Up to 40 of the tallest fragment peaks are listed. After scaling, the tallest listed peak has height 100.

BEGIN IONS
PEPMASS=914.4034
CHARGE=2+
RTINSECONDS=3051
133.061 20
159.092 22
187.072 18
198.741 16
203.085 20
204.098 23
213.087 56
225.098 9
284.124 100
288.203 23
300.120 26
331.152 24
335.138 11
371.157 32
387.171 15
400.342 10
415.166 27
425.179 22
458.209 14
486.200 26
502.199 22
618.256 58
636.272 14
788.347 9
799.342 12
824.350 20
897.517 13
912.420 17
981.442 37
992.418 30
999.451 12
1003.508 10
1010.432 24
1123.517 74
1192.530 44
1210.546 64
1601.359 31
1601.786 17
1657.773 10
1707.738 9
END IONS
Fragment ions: y1+ = 133.061 | y2+ = 204.098 | y3+ = 335.138 | y6+ = 618.256 | y11+ = 1192.530 | b6+ = 636.272 | b8+ = 824.350 | b9+ = 1010.432 | b10+ = 1123.517 | b11+ = 1210.546 | y2-NH3+ = 187.072 | b3-H2O+ = 331.152 | b9-H2O+ = 992.418 | AM internal = 203.085 | PD internal = 213.087 | HS internal = 225.098 | PDA internal = 284.124 | SPD internal = 300.120 | SPDA internal = 371.157 | PDAM internal = 415.166 | HSAE internal = 425.179 | PDAMA internal = 486.200 | imm W = 159.092
Match: NPHSAESTWLSPDAMAN
Probability: 0.99
Lower-ranked matches: -
Precursor mass error: +1.6 ppm
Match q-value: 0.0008
Measured neutral mass: 1826.792 Da

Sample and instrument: Organism(s): Schistosoma mansoni. The sample: material: esophageal fragment; time: adult, 45 days after mouse infection. Protease: trypsin.